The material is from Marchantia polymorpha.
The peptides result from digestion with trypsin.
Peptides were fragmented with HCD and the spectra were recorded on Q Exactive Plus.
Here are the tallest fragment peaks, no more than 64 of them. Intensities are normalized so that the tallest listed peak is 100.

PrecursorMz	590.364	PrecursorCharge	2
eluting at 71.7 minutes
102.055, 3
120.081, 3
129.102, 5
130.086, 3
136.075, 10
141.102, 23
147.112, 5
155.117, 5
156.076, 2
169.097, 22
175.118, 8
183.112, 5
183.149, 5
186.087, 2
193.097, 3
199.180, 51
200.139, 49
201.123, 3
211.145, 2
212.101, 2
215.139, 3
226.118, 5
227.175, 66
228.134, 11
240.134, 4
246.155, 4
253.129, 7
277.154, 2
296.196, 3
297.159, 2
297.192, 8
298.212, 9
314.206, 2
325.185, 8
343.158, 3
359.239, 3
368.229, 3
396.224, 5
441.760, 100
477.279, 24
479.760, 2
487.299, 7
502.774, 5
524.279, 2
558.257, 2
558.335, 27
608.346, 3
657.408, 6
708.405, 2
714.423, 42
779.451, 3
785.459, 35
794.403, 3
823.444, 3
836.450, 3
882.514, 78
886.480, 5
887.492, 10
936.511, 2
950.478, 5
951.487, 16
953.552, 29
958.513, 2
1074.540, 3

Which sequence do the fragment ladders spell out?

The precursor is at m/z 590.364, its charge is 2+, and its neutral mass is 1178.713 Da.

From a start of water plus a proton (19.018), the y ions read from the C-terminal end:
y1 175.118: +156.100 = R
y2 246.155: +71.037 = A
y3 359.239: +113.084 = L/I
y4 487.299: +128.060 = Q
y5 558.335: +71.036 = A
y6 657.408: +99.073 = V
y7 714.423: +57.015 = G
y8 785.459: +71.036 = A
y9 882.514: +97.055 = P
y10 953.552: +71.038 = A
Subtract the last y ion from the whole peptide (MH+): 226.17 = maybe L/I + L/I

Stepping through the b ions from the N-terminus, beginning from a proton (1.007):
b2 227.175: +226.168 = maybe L/I + L/I
b3 298.212: +71.037 = A

These steps get as far as (226.168 Da)APAGVAQLAR, leaving the gaps open. Read L as L or I.

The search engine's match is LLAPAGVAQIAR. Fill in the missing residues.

226.168: LL, 226.168 by calculation
The peptide's calculated mass is 1178.714 Da.

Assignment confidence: secure
Assigned peaks: y9++ = 441.76 | y9 = 882.51 | b2 = 227.18 | a2 = 199.18 | y7 = 714.42 | y8 = 785.46 | y10 = 953.55 | y5 = 558.34 | y10++ = 477.28 | internal-AP-CO = 141.10 | internal-AP = 169.10 | internal-AGV = 228.13 | b3 = 298.21 | y1 = 175.12 | internal-PAGV = 325.19 | y4 = 487.30 | y6 = 657.41 | internal-PAG = 226.12 | internal-PAGVA = 396.22 | y2 = 246.16 | internal-APA = 240.13 | y3 = 359.24 | internal-PAGVAQ = 524.28